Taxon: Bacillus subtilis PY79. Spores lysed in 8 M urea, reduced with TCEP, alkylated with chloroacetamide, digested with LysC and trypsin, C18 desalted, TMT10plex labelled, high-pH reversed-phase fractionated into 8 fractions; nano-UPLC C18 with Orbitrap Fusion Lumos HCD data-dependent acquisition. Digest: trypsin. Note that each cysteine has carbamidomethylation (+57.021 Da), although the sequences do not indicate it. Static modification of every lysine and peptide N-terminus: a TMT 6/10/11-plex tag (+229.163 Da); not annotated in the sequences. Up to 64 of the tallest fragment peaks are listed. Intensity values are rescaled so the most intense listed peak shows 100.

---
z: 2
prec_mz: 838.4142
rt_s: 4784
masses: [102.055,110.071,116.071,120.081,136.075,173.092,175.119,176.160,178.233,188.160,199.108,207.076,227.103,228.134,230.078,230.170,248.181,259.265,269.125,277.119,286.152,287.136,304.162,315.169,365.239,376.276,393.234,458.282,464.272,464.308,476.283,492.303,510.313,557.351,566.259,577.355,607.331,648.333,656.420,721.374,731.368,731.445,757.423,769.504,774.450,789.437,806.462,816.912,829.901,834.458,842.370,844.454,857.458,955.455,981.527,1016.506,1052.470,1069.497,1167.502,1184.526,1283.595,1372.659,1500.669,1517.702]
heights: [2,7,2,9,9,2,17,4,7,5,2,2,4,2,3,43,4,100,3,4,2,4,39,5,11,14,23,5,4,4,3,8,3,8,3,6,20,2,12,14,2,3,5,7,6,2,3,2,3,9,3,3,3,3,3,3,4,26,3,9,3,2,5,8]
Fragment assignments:
- y1, 175.119
- y2, 304.162
- y4, 566.259
- y6, 842.370
- y7, 955.455
- y8, 1069.497
- y9, 1184.526
- y10, 1283.595
- b1, 393.234
- b2, 492.303
- b3, 607.331
- b4, 721.374
- b5, 834.458
- b6, 981.527
- b9, 1372.659
- y2-H2O, 286.152
- y2-NH3, 287.136
- y8-NH3, 1052.470
- y9-NH3, 1167.502
- a1, 365.239
- a2, 464.308
- a5, 806.462
- parent-NH3++, 829.901
- int(NI), 228.134
- int(N(deam)N), 230.078
- int(FE), 277.119
- immonium E, 102.055
- immonium F, 120.081
- immonium Y, 136.075
- tag ion, 230.170
Likeliest peptide: YVN(deam)NIFEFDER
Posterior probability: 0.99
Other possibilities: -
Modifications: deamidation on N3 | Mass error: +2.7 ppm | Explained intensity: 53% | Cleavages seen: 9 of 10 | Species: Bacillus subtilis | Stretches of unproven order: F8-D9